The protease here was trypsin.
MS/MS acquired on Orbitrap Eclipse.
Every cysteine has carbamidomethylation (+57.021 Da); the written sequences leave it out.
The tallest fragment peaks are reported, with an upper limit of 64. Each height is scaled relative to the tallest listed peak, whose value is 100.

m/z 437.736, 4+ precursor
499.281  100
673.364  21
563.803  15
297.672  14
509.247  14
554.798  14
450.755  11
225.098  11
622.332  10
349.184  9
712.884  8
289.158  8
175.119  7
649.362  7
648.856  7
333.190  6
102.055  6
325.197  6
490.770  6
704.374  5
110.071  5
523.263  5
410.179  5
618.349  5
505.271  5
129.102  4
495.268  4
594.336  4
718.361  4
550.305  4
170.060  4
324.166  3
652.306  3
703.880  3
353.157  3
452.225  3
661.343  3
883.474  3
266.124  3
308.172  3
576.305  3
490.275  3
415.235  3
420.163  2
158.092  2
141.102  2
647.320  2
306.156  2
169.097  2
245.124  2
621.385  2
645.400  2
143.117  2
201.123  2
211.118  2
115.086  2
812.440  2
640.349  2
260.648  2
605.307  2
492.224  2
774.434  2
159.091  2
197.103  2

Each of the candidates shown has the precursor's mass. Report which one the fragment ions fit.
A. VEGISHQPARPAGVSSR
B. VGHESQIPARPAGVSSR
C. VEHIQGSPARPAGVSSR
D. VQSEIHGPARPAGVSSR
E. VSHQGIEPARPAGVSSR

Pick E, VSHQGIEPARPAGVSSR. Series b and y, matched ions: 10 for A, 10 for B, 10 for C, 10 for D and 16 for E.

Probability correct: 99%
Ion assignments:
175.12,y1
349.18,y3
505.27,y5
576.31,y6
673.36,y7
415.24,y8 2+
450.76,y9 2+
499.28,y10 2+
333.19,y10 3+
563.80,y11 2+
648.86,y13 2+
712.88,y14 2+
324.17,b3
452.23,b4
509.25,b5
622.33,b6
158.09,y1-NH3
245.12,y2-NH3
812.44,y8-NH3
883.47,y9-NH3
490.28,y10-H2O 2+
490.77,y10-NH3 2+
554.80,y11-H2O 2+
703.88,y14-H2O 2+
704.37,y14-NH3 2+
169.10,b2-H2O
306.16,b3-H2O
492.22,b5-NH3
605.31,b6-NH3
594.34,a6
197.10,int(SH-CO)
225.10,int(SH)
266.12,int(HQ)
325.20,int(PAR)
353.16,int(SHQ)
410.18,int(SHQG)
102.06,imm E
110.07,imm H
649.36,y13 2+ isotope